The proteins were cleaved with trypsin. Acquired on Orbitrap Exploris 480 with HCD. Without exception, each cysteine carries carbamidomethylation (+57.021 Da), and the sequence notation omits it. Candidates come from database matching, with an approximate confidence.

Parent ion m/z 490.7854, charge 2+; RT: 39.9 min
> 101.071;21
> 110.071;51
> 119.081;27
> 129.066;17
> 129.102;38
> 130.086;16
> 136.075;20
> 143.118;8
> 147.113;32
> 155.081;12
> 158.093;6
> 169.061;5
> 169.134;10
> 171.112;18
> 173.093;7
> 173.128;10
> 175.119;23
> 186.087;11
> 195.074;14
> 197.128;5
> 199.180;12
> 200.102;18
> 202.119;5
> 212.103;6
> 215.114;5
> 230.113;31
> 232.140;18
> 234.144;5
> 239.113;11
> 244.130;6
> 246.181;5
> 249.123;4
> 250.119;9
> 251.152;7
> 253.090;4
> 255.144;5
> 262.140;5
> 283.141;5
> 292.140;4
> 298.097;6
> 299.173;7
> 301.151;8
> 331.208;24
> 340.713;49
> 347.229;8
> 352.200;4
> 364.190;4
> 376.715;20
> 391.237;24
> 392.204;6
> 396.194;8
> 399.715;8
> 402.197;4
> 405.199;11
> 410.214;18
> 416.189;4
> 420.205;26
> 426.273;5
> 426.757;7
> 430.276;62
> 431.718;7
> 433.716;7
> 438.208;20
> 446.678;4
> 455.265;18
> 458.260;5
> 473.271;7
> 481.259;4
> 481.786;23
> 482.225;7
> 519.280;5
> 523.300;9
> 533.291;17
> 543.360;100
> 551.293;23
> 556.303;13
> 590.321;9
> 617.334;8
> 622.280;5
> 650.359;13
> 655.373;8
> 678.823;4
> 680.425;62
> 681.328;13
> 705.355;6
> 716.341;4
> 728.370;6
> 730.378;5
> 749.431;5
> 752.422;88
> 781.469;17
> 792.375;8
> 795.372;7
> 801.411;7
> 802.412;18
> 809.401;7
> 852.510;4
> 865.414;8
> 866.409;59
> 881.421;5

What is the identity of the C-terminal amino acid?
That is arginine (R).

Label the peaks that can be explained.
101.071 -> a2+ | 110.071 -> imm H | 129.066 -> b2+ | 155.081 -> AT-H2O internal | 158.093 -> y1-NH3+ | 173.093 -> AT internal | 175.119 -> y1+ | 200.102 -> b3+ | 212.103 -> GAT-H2O internal | 215.114 -> y2-NH3+ | 230.113 -> GAT internal | 232.140 -> y2+ | 239.113 -> TH internal | 251.152 -> HL internal | 283.141 -> b4-H2O+ | 301.151 -> b4+ | 331.208 -> y3+ | 340.713 -> y6++ | 391.237 -> y7++ | 410.214 -> a5+ | 426.757 -> y8++ | 430.276 -> y4+ | 438.208 -> b5+ | 455.265 -> y9++ | 523.300 -> a6+ | 543.360 -> y5+ | 551.293 -> b6+ | 650.359 -> b7+ | 680.425 -> y6+ | 749.431 -> b8+ | 781.469 -> y7+ | 852.510 -> y8+

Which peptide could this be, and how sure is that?
AGATHLVVGR
Probability correct: 0.99

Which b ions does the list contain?
b2, b3, b4, b5, b6, b7 and b8.